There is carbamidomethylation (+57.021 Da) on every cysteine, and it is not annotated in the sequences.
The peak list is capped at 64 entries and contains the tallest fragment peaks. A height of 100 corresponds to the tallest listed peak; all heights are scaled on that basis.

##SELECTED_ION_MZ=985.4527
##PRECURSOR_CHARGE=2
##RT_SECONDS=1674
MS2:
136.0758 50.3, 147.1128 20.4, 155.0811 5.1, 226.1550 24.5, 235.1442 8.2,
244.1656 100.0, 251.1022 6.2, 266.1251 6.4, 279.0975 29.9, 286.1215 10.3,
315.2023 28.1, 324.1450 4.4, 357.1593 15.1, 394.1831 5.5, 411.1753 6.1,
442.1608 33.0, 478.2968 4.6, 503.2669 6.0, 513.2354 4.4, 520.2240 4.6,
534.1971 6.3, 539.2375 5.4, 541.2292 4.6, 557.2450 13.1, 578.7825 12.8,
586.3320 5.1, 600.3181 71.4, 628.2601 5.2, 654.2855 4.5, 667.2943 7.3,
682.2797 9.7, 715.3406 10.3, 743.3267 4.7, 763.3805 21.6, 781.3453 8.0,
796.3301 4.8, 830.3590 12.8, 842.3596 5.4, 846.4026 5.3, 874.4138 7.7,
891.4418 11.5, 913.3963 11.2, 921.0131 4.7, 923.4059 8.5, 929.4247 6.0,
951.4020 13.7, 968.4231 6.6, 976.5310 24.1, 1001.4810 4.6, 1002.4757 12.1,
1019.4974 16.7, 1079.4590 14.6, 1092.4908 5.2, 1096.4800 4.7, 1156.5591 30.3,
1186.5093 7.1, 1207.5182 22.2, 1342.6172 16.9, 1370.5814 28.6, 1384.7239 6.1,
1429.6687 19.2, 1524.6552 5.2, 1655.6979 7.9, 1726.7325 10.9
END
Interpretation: YN(+0.98)YVSWHQQYPGMAPK
Match confidence: 98%
Error: +4.0 ppm
Intensity explained: 80%
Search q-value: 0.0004
Residues the ladder does not order: Y1-N2
Fragment ions:
244.1656	y(2)
600.3181	y(6)
136.0758	Imm-Y
442.1608	b(3)
1156.5591	y(10)
279.0975	b(2)
1370.5814	b(10)
315.2023	y(3)
226.1550	y(2)-H2O
1207.5182	b(9)
763.3805	y(7)
147.1128	y(1)
1429.6687	y(12)
1019.4974	y(9)
357.1593	int PGMA
1079.4590	b(8)
951.4020	b(7)
557.2450	int HQQY
578.7825	y(10)++
1002.4757	y(9)-NH3
891.4418	y(8)
1726.7325	b(14)
286.1215	int PGM
715.3406	y(12)++
923.4059	a(7)
1655.6979	b(13)
874.4138	y(8)-NH3
266.1251	int HQ
251.1022	a(2)
411.1753	int SWH
503.2669	y(5)
394.1831	int HQQ
539.2375	int SWHQ
846.4026	y(14)++
1524.6552	b(12)
628.2601	b(5)
155.0811	int PG
796.3301	b(6)-H2O
541.2292	b(4)
513.2354	a(4)
324.1450	int WH

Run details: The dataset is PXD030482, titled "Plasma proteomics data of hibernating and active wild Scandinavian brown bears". Species: Ursus arctos arctos. Experimental condition: material: blood plasma (EDTA); extract: 50K MWCO filter permeate. enzyme=trypsin. Tandem mass spectra were obtained on Q Exactive HF by means of HCD fragmentation.